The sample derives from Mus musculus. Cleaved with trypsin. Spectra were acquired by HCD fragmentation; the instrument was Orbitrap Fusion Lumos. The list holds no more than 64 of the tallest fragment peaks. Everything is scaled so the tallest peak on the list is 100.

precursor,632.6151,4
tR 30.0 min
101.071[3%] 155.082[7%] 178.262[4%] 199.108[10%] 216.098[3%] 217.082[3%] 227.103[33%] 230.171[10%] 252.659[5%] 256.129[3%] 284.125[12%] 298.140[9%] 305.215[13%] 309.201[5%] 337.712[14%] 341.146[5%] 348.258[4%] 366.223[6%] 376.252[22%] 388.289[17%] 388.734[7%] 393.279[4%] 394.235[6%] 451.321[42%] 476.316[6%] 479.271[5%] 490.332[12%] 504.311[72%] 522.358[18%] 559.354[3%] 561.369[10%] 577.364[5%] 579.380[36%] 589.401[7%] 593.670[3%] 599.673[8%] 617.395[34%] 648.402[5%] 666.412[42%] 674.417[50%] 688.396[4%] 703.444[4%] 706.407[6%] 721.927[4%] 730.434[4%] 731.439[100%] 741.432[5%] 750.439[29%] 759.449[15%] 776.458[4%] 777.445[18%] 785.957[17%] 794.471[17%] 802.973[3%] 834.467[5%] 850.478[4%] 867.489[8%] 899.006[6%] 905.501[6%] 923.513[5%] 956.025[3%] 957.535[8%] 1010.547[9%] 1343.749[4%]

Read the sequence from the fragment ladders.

The precursor appears at m/z 632.6151 with charge 4+; its neutral mass is 2526.431 Da.

y series, C-terminal residue first, counted from water plus a proton (19.018):
y1 451.321: +432.303 = K(+304.21)
y2 522.358: +71.037 = A
y3 579.380: +57.022 = G
y4 666.412: +87.032 = S
y5 794.471: +128.059 = Q
y6 923.513: +129.042 = E
y7 1010.547: +87.034 = S
Gap between the last y ion and the whole peptide (MH+): 1516.89 = residues not identified by this step

Here is the b series, read from the N-terminus and starting from a proton (1.007):
b1 376.252: +375.245 = A with the terminal +304.21
b2 504.311: +128.059 = Q
b3 617.395: +113.084 = L/I
b4 674.417: +57.022 = G
b5 731.439: +57.022 = G
b7 957.535: +226.096 = perhaps E + P (order unknown)

b 957.535 plus y 1010.547 differs from the neutral mass plus two protons by 560.36 = perhaps K(+304.21) + Q (order unknown)

That gives (tmtpro)-AQLGG<226.096><560.36>SEQSGAK(tmtpro); these steps do not settle the rest. L = Leu or Ile.

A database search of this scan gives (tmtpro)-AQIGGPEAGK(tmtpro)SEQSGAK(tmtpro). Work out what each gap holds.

PE weighs 226.095, for the gap of 226.096.
AGK(tmtpro) weighs 560.361, for the gap of 560.36.
Whole peptide: calculated 2526.422 Da, measured 2526.431.

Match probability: 0.99
What each peak is: 101.071 [Q immonium], 155.082 [GP internal], 199.108 [PE-CO internal], 216.098 [QS internal], 217.082 [SE internal], 227.103 [PE internal], 284.125 [GPE internal], 298.140 [PEA internal], 305.215 [tag ion], 341.146 [GGPE internal], 348.258 [a1], 376.252 [b1], 388.734 [y5-H2O(2+)], 451.321 [y1], 476.316 [a2], 490.332 [GK(tmtpro) internal], 504.311 [b2], 522.358 [y2], 559.354 [GK(tmtpro)S-H2O internal], 561.369 [y3-H2O], 577.364 [GK(tmtpro)S internal], 579.380 [y3], 589.401 [a3], 599.673 [y12(3+)], 617.395 [b3], 648.402 [y4-H2O], 666.412 [y4], 674.417 [b4], 703.444 [a5], 706.407 [GK(tmtpro)SE internal], 721.927 [y8(2+)], 731.439 [b5], 741.432 [y9-H2O(2+)], 750.439 [y9(2+)], 759.449 [b10(2+)], 776.458 [y5-H2O], 777.445 [y5-NH3], 785.957 [y10(2+)], 794.471 [y5], 802.973 [b11(2+)], 850.478 [y11(2+)], 867.489 [b12(2+)], 899.006 [y12(2+)], 905.501 [y6-H2O], 923.513 [y6], 956.025 [y14(2+)], 957.535 [b7], 1010.547 [y7]